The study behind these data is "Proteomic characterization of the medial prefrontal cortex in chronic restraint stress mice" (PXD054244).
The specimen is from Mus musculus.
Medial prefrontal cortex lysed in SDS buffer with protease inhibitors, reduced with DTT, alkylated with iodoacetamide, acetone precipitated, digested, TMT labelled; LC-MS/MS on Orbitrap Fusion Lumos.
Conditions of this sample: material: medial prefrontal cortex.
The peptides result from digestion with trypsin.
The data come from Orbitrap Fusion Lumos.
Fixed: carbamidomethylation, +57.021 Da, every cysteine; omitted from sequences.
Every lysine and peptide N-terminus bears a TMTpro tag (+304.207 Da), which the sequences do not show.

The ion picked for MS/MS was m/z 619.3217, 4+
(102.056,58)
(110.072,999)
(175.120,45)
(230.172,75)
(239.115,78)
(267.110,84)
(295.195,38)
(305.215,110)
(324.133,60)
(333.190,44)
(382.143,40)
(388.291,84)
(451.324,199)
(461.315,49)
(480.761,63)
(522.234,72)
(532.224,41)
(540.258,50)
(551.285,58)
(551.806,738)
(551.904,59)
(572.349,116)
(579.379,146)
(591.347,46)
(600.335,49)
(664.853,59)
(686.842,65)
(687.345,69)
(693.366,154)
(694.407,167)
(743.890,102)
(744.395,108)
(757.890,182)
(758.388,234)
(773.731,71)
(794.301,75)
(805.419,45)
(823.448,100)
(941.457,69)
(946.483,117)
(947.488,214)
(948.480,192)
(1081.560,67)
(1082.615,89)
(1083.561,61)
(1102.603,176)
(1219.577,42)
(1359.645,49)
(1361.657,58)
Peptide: RQPLMGDPEGEHEDQK, very strong
PTMs: only the fixed ones; Chemical formula: C92[13C]14H170N26[15N]4O35S; Monoisotopic mass: 2473.2517 Da; Error: +2.4 ppm; Share of listed intensity explained: 68%; Bonds covered: 11 of 15; Taxon: Mus musculus; Measured neutral mass: 2473.258 Da
Fragment annotation: 451.32 [y1] | 579.38 [y2] | 694.41 [y3] | 823.45 [y4] | 480.76 [y5^2+] | 686.84 [y9^2+] | 461.32 [b1] | 295.20 [b2^2+] | 1102.60 [b7] | 551.81 [b7^2+] | 600.34 [b8^2+] | 664.85 [b9^2+] | 693.37 [b10^2+] | 757.89 [b11^2+] | 551.29 [b12^3+] | 572.35 [b2-17] | 239.12 [internal EH-28] | 267.11 [internal EH] | 324.13 [internal GEH] | 102.06 [E immonium] | 110.07 [H immonium] | 305.22 [intact tag] | 687.35 [y9^2+ M+1] | 758.39 [b11^2+ M+1]